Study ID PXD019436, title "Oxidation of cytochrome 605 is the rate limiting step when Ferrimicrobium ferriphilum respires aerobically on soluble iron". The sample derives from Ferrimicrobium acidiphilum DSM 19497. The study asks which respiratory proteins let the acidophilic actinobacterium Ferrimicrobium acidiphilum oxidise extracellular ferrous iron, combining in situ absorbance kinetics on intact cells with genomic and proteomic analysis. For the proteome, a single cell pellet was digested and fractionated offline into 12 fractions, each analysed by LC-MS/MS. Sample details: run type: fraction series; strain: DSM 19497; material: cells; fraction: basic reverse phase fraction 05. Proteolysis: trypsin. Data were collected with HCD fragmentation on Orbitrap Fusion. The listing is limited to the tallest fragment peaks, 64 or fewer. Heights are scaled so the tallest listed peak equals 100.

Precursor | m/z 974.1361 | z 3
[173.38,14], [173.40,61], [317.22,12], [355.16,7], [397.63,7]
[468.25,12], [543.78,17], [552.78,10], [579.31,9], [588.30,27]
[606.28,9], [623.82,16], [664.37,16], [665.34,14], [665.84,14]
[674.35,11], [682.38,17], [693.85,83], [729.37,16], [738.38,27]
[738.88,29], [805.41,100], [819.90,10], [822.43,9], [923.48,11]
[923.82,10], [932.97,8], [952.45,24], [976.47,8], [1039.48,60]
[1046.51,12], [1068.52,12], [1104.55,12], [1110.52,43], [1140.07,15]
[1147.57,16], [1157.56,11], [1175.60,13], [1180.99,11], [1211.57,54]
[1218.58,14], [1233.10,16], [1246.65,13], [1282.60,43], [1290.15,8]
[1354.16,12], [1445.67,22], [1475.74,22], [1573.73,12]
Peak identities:
317.22,y3+
355.16,b4+
468.25,b5+
579.31,y5+
606.28,y11++
664.37,b7-H2O+
682.38,b7+
805.41,y7+
822.43,b9-H2O+
923.48,b10-H2O+
952.45,y8+
1039.48,y9+
1104.55,b11+
1110.52,y10+
1147.57,y11-CH4SO+
1175.60,b12+
1211.57,y11+
1218.58,y24-NH3++
1246.65,b13+
1282.60,y12+
1445.67,y13+
1475.74,b16+
1573.73,y15+
Plausible peptides:
* APADITIGTTYAATGAYATASM(+15.99)PEFDGLK	good
* PAADITIGTTYAATGAYATASM(+15.99)PEFDGLK	speculative
Formula: C129H198N30O45S
Precursor mass error: +0.6 ppm
Intensity explained: 53%
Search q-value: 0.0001
Observed mass: 2919.386 Da